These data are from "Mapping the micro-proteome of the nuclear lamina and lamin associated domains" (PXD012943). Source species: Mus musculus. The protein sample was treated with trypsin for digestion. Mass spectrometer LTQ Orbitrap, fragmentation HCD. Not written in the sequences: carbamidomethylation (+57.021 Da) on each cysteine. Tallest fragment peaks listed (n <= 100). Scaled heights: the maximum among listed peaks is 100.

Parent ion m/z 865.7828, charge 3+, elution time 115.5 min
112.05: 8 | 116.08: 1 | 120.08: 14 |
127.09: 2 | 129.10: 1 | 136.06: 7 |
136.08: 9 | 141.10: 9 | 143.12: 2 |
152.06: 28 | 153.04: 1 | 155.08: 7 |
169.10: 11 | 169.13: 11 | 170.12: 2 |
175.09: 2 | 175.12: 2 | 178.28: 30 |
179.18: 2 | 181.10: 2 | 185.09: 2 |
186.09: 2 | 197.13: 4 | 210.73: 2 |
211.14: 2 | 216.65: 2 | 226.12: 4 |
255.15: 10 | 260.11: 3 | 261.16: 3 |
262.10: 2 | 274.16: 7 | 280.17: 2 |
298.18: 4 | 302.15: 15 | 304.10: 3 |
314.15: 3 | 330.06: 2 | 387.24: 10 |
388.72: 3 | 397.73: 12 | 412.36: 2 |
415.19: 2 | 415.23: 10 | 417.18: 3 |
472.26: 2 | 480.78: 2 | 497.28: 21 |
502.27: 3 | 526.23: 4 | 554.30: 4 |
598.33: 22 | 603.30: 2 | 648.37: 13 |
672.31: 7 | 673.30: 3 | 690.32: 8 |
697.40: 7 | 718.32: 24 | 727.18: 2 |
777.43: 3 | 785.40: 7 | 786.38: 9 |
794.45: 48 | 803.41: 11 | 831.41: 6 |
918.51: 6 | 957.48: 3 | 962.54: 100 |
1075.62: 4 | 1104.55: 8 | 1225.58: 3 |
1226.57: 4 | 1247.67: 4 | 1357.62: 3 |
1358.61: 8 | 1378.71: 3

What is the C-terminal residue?
Arginine, i.e. R.

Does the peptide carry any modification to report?
No.

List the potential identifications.
TGANAQFLPGFLMGDLPAPVTPQPR
Reliability: 99%

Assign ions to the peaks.
Imm-F: 120.08
internal-PG-CO: 127.09
internal-PA-CO: 141.10
internal-PG: 155.08
internal-PA: 169.10
internal-PV-CO: 169.13
y1: 175.12
internal-AN: 186.09
internal-PV: 197.13
internal-LP: 211.14
internal-PQ: 226.12
y2-NH3: 255.15
internal-FL: 261.16
internal-PVT-H2O: 280.17
internal-PVT: 298.18
internal-PGF: 302.15
internal-MGD: 304.10
internal-NAQ: 314.15
y7-H2O++: 388.72
y7++: 397.73
b5: 415.19
internal-FLPG: 415.23
internal-LMGD: 417.18
y4: 497.28
b6-NH3: 526.23
y5: 598.33
internal-PGFLMG: 603.30
b7-H2O: 672.31
b7: 690.32
y6: 697.40
y7-NH3: 777.43
b8-H2O: 785.40
b8-NH3: 786.38
y7: 794.45
b8: 803.41
b10: 957.48
y9: 962.54
y10: 1075.62
b11: 1104.55
y12: 1247.67
y13: 1378.71

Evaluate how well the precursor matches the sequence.
Theoretical m/z = 865.7845, thus error = -1.9 ppm.